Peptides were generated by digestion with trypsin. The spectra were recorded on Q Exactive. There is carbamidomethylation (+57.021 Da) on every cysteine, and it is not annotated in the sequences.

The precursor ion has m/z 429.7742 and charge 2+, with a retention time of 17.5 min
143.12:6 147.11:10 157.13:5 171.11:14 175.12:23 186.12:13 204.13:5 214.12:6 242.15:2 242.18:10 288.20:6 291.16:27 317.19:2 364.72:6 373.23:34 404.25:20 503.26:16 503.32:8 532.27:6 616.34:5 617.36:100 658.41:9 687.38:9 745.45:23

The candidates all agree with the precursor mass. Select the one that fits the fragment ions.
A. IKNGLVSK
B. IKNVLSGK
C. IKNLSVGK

Candidate B: IKNVLSGK. In terms of matched b and y ions, the counts are 6 for A, 9 for B and 7 for C.

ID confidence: firm, 99%
Peak identities:
147.11,y(1)
186.12,y(2)-H2O
204.13,y(2)
214.12,int NV
242.18,b(2)
291.16,y(3)
364.72,y(7)-NH3 2+
373.23,y(7) 2+
404.25,y(4)
503.32,y(5)
617.36,y(6)
745.45,y(7)